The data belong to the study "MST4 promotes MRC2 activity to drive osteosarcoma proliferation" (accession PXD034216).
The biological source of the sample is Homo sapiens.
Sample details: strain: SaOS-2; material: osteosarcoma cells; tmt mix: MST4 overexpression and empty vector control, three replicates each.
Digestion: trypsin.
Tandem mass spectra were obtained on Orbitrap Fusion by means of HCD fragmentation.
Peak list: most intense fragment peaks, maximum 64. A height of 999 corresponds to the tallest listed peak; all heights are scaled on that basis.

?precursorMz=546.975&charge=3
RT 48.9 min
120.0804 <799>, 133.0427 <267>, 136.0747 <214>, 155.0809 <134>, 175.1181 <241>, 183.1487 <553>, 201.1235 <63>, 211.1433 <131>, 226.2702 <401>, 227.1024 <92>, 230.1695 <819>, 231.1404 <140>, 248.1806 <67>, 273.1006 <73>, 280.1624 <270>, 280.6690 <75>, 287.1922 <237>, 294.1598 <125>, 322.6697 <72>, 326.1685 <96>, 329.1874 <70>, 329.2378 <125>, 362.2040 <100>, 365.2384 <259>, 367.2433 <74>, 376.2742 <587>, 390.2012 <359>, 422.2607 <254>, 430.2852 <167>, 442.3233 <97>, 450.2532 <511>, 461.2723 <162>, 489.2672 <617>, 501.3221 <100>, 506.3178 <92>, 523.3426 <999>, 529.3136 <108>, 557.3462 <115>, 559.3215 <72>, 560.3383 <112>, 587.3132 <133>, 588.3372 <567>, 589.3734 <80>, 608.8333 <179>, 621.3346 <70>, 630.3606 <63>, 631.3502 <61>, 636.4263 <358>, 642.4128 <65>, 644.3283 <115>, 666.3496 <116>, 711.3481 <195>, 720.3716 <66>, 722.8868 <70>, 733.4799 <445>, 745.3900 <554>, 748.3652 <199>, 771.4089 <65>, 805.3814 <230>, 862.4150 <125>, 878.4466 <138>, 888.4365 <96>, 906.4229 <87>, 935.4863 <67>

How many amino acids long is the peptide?
The peptide has 10 residues.

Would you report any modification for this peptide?
Yes, specifically a TMT 6/10/11-plex tag on the N-terminus, carbamidomethylation on C1, carbamidomethylation on C4 and a TMT 6/10/11-plex tag on K10.

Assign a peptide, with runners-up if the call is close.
{"(+229.16)-C(+57.02)VVC(+57.02)GTPLFK(+229.16)": "99%"}

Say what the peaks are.
immonium F = 120.0804; immonium C(cam) = 133.0427; int(PL-CO) = 183.1487; int(PL) = 211.1433; intact tag = 230.1695; a1 = 362.2040; y4++ = 367.2433; y1 = 376.2742; b1 = 390.2012; a2 = 461.2723; b2 = 489.2672; y2-NH3 = 506.3178; y2 = 523.3426; a3 = 560.3383; b3 = 588.3372; y3 = 636.4263; a4 = 720.3716; y4 = 733.4799; b4 = 748.3652; b5 = 805.3814

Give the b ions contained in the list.
b1, b2, b3, b4 and b5.

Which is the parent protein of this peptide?
Methionine-R-sulfoxide reductase B3 (MSRB3, Q8IXL7), residues 86 to 95.